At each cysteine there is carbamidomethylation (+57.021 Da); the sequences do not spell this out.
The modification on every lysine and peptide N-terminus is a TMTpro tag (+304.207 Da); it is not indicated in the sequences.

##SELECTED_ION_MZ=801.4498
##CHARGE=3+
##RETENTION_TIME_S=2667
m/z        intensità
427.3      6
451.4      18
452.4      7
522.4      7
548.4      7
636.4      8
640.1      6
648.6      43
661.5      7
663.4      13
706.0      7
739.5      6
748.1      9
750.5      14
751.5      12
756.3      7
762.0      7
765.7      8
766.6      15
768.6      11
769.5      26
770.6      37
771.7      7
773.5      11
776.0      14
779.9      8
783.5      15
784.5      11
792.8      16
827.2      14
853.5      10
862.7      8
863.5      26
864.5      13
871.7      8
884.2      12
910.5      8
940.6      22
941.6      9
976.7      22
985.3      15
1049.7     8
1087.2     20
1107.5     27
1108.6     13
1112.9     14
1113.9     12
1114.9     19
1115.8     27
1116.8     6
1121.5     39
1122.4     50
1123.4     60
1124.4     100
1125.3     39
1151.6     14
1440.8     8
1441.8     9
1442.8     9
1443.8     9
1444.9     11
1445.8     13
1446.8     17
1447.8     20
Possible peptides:
  ENLSDEDKLNNAK (very strong, 99%)
Modified residues: only the fixed ones
Monoisotopic mass: 2401.3271 Da
Cleavages seen: 9 of 12
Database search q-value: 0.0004
Protein: Plastin-1 (PLS1, Q14651)
Protein positions: 573-585
Precursor neutral mass: 2401.328 Da
Residues whose order the peaks leave open: S4-E6, K8-L9
Matched peaks: y6++ at 648.6; y8++ or b8++ at 770.6; b7 at 1107.5; y5 or b5 at 863.5; b12++ at 976.7; y1 at 451.4; y12++ at 985.3; b9++ at 827.2; y4 at 750.5; b7 M+1 at 1108.6; b10++ at 884.2; y10-H2O++ at 862.7; y3 at 636.4; y10++ at 871.7; b2 at 548.4; y7++ at 706.0; y2 at 522.4; y1 M+1 at 452.4; b3 at 661.5

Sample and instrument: Taxon: Homo sapiens. Sample conditions: material: retina (macular punch inferior to fovea); mixed in multiplex: post-mortem interval 12 h and 18 h, 7 donors; fraction: high pH fraction 26% acetonitrile. The proteins had been digested by trypsin. Instrument = Orbitrap Eclipse; fragmentation = CID. MS2 resolution: low (0.5 m/z tolerance).